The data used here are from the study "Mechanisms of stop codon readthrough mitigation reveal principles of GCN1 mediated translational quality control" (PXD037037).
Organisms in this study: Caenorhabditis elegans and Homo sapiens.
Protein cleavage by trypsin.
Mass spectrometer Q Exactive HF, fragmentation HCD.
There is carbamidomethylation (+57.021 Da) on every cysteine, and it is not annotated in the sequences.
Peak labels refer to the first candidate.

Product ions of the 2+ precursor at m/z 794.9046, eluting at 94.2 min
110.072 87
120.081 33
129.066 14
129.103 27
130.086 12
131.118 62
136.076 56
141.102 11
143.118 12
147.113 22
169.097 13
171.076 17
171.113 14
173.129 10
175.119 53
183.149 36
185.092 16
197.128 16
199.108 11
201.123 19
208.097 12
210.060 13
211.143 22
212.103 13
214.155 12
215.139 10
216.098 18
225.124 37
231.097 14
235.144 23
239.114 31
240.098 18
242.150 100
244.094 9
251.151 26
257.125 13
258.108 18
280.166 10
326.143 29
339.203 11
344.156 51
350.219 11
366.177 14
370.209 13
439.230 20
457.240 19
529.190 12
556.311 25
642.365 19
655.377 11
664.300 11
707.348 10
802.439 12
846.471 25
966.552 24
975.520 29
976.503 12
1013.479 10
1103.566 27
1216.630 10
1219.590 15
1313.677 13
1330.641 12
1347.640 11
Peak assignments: 344.156 (y3 +HTS) | 556.311 (y5 +VL) | 655.377 (y6 +V) | 802.439 (y7 +F) | 1219.590 (y11) | 1347.640 (y12 +Q) | 242.150 (b2 +IQ) | 370.209 (b3 +Q) | 457.240 (b4 +S) | 326.143 (y3-H2O) | 1330.641 (y12-NH3) | 225.124 (b2-NH3) | 439.230 (b4-H2O) | 214.155 (a2) | 350.219 (int VLH) | 110.072 (imm. H) | 120.081 (imm. F)
Suggested sequence: IQQSDSQFVVLHTS - 99%
Molecular formula: C69H109N19O24
Theoretical neutral mass: 1587.7893 Da
Mass error: +3.4 ppm
Intensity explained: 36%
Cleavages seen: 7 of 13
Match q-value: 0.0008
From protein: Dolichyl-diphosphooligosaccharide--protein glycosyltransferase subunit 1 (ribo-1, Q9GZH4)
Precursor neutral mass: 1587.795 Da
Residues whose order the peaks leave open: I1-Q2, D5-Q7, V10-L11, H12-S14